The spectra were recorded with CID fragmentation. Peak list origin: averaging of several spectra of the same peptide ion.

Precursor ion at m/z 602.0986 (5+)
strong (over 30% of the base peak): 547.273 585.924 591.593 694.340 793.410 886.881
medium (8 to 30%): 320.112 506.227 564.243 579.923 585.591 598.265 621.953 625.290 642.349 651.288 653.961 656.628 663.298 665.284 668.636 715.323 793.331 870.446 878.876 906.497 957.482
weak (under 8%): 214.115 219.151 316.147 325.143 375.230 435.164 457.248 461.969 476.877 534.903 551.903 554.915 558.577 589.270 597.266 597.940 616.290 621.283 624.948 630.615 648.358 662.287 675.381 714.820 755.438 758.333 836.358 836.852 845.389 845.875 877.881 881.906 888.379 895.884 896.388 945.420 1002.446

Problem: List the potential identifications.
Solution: HGGGAAGPGMHVYHVSSSTVNPLVFGDLSR (almost certain, 99%)

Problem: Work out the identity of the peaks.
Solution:
| m/z | ion |
|---|---|
| 214.12 | int VN |
| 316.15 | int DLS |
| 375.23 | y3 |
| 476.88 | b15^3+ |
| 506.23 | b12-H2O^2+ |
| 534.90 | b17^3+ |
| 547.27 | y5 |
| 630.62 | b20^3+ |
| 662.29 | b9 |
| 665.28 | b14^2+ |
| 668.64 | b21^3+ |
| 694.34 | y6 |
| 714.82 | b15^2+ |
| 758.33 | b16^2+ |
| 793.33 | b10 |
| 793.41 | y7 |
| 836.36 | b18-H2O^2+ |
| 836.85 | b18-H2O^2+ iso1 |
| 886.88 | b19-H2O^2+ |
| 895.88 | b19^2+ |
| 896.39 | b19^2+ iso1 |
| 906.50 | y8 |
| 945.42 | b20^2+ |
| 1002.45 | b21^2+ |

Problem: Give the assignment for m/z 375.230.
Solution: m/z 375.230 is assigned as y3, that is, the last 3 residues (LSR), charge 1+.

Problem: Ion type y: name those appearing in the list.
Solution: y3, y5, y6, y7 and y8.

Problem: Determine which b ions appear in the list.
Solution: b9, b10, b14, b15, b16, b17, b19, b20 and b21.